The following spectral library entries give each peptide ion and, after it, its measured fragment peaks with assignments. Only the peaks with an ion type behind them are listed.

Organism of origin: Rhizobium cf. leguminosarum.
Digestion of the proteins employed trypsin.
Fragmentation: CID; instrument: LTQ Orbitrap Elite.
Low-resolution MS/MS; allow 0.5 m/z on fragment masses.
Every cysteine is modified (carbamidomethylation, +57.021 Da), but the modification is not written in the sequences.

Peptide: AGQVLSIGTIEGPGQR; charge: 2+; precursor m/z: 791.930
```
(452.0 | 7) "b5-NH3"
(457.0 | 22) "y4"
(469.0 | 13) "b5"
(514.1 | 95) "y5"
(515.0 | 16) "y5 iso1"
(538.0 | 33) "b6-H2O"
(643.1 | 58) "y6"
(644.1 | 22) "y6 iso1"
(651.2 | 31) "b7-H2O"
(669.2 | 13) "b7"
(726.2 | 9) "b8"
(756.2 | 22) "y7"
(782.8 | 23) "parent-H2O 2+"
(857.3 | 23) "y8"
(858.3 | 8) "y8 iso1"
(896.3 | 17) "y9-H2O"
(914.3 | 100) "y9"
(915.3 | 40) "y9 iso1"
(922.3 | 34) "b10-H2O"
(940.3 | 12) "b10"
(941.4 | 7) "b10 iso1"
(1027.4 | 25) "y10"
(1028.3 | 17) "y10 iso1"
(1051.3 | 15) "b11-H2O"
(1069.4 | 43) "b11"
(1070.4 | 28) "b11 iso1"
(1114.4 | 54) "y11"
(1115.4 | 28) "y11 iso1"
(1126.4 | 11) "b12"
(1227.5 | 14) "y12"
(1228.4 | 12) "y12 iso1"
```
Reliability: near certain

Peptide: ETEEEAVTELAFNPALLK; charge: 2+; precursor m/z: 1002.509
```
(541.2 | 32) "y5"
(618.1 | 6) "b5"
(655.3 | 56) "y6"
(656.3 | 7) "y6 iso1"
(689.3 | 9) "b6"
(770.2 | 16) "b7-H2O"
(788.3 | 22) "b7"
(802.4 | 100) "y7"
(871.3 | 9) "b8-H2O"
(873.5 | 72) "y8"
(986.5 | 52) "y9"
(1018.3 | 7) "b9"
(1113.5 | 12) "b10-H2O"
(1115.7 | 25) "y10"
(1131.5 | 50) "b10"
(1184.5 | 26) "b11-H2O"
(1202.5 | 79) "b11"
(1203.5 | 7) "b11 iso1"
(1216.6 | 92) "y11"
(1217.7 | 8) "y11 iso1"
(1315.7 | 31) "y12"
(1331.7 | 22) "b12-H2O"
(1349.6 | 68) "b12"
(1368.6 | 8) "y13-H2O"
(1386.8 | 14) "y13"
(1463.7 | 24) "b13"
(1631.7 | 14) "b15"
(1744.9 | 30) "b16"
(1840.9 | 7) "b17-NH3"
(1857.9 | 23) "b17"
```
Reliability: near certain